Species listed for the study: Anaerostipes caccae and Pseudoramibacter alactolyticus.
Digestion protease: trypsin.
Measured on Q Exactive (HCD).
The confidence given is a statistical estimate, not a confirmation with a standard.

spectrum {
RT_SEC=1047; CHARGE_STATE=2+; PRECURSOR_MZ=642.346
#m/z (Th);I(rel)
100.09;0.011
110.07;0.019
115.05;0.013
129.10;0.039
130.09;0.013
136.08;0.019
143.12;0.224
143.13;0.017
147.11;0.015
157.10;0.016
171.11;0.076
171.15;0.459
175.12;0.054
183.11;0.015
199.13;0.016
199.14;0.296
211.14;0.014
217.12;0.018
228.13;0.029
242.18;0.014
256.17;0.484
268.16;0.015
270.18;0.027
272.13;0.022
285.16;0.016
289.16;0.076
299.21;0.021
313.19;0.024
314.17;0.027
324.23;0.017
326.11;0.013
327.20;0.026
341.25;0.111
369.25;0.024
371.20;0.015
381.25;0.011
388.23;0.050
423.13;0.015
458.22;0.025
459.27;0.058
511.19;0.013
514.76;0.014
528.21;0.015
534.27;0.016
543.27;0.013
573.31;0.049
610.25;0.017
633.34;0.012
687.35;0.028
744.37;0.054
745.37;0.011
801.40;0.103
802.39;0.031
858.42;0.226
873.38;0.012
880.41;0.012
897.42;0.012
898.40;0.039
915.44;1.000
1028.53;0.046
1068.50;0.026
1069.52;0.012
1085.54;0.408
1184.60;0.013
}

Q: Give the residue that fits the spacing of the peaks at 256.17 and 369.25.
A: The separation is 113.08, consistent with leucine or isoleucine (L/I) at residue mass 113.08.

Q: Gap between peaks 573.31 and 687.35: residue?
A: A gap of 114.04 fits asparagine (N), residue mass 114.04.

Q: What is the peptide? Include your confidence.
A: VVGIGGGGNNAVNR 0.99

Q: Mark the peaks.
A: y1+ at 175.12 | y2+ at 289.16 | y3+ at 388.23 | y4+ at 459.27 | y5+ at 573.31 | y6+ at 687.35 | y7+ at 744.37 | y8+ at 801.40 | y9+ at 858.42 | y10+ at 915.44 | y10++ at 458.22 | y11+ at 1028.53 | y11++ at 514.76 | y12+ at 1085.54 | y12++ at 543.27 | y13+ at 1184.60 | b2+ at 199.14 | b3+ at 256.17 | b4+ at 369.25 | y2-NH3+ at 272.13 | y3-NH3+ at 371.20 | y10-NH3+ at 898.40 | a2+ at 171.15 | a4+ at 341.25 | precursor-H2O++ at 633.34 | int. GG at 115.05 | int. VG-CO at 129.10 | int. GI-CO at 143.12 | int. VG at 157.10 | int. GI at 171.11 | int. GIG at 228.13 | int. VGI at 270.18 | int. NAV at 285.16 | int. VGIG at 327.20

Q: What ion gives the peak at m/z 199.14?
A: m/z 199.14 is assigned as b2+, that is, the first 2 residues (VV), charge 1+.